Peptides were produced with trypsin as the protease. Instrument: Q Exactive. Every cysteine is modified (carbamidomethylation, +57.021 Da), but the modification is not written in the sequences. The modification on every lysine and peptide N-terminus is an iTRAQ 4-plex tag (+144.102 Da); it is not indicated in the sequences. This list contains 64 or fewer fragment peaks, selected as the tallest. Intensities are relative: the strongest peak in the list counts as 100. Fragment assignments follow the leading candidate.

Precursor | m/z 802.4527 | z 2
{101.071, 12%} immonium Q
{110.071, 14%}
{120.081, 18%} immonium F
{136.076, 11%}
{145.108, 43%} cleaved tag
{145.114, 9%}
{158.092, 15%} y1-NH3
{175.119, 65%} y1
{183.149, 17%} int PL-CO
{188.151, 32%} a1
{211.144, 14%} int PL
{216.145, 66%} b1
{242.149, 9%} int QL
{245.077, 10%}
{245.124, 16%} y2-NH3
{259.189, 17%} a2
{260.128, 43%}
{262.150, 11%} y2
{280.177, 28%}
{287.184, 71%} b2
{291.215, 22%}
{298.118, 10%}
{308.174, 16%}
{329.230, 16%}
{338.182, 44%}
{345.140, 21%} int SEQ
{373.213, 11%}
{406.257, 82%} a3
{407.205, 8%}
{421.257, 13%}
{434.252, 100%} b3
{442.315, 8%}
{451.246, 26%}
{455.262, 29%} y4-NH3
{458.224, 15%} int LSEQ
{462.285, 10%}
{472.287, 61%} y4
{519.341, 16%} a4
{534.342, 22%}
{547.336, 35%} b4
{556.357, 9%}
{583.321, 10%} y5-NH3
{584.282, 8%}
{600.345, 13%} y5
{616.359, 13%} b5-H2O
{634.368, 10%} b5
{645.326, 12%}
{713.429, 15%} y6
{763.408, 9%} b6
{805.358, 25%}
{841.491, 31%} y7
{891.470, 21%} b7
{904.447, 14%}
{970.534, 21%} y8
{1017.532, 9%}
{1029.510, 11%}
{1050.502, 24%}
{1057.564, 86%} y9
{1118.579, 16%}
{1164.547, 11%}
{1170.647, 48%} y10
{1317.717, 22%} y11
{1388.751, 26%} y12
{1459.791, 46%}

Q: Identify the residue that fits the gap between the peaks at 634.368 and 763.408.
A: Observed difference: 129.040. Matching residue: glutamate (E). Residue mass: 129.043.

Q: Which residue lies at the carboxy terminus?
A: Arginine [R].

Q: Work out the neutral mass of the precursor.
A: 1602.891 Da, found by subtracting 1.00728 from the m/z and multiplying the difference by 2.

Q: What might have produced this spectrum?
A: AAFLSEQLQPLSR [99%]